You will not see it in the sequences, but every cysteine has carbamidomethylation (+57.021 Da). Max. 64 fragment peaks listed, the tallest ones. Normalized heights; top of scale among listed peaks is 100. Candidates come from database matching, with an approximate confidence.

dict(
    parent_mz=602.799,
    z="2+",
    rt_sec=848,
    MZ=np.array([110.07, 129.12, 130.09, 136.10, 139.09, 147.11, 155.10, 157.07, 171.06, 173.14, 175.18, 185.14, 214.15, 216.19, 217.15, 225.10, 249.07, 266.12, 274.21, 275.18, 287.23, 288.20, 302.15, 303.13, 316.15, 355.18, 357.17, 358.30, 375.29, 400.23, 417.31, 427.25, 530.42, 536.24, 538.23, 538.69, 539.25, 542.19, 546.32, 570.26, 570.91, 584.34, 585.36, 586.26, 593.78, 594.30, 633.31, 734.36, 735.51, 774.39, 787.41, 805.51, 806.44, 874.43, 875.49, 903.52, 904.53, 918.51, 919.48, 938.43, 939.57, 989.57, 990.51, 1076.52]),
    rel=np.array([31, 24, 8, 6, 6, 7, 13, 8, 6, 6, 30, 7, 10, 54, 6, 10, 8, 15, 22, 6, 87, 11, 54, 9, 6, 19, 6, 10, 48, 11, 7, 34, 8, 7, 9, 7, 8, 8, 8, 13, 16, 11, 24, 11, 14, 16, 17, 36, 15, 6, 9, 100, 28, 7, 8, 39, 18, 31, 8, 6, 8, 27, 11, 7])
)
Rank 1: TNAIATSENQR [0.99]
Formula: C47H81N17O20
Theoretical neutral mass: 1203.5844 Da
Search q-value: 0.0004
Measured neutral mass: 1203.583 Da
Ions assigned: y1-H2O = 157.07; y1 = 175.18; b2 = 216.19; b3 = 287.23; b4 or y3-NH3 = 400.23; y3 = 417.31; y4 = 546.32; parent-H2O++ = 593.78; y5 = 633.31; y6 = 734.36; y6 iso1 = 735.51; y7-H2O = 787.41; y7 = 805.51; y7 iso1 = 806.44; a9 = 874.43; y8 = 918.51; y8 iso1 = 919.48; y9 = 989.57; y9 iso1 = 990.51

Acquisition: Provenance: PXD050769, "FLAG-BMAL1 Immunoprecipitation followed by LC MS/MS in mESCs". The analysed material came from Mus musculus. Sample conditions: strain: embryonic stem cells; material: nuclear extract; genotype: FLAG-BMAL1 expressing; treatment: anti-FLAG immunoprecipitation; extract: anti-FLAG pull-down, on-bead tryptic digest. enzyme=trypsin. Recorded with HCD fragmentation (instrument: LTQ Orbitrap). Fragments were measured at unit resolution, so match them within 0.5 m/z.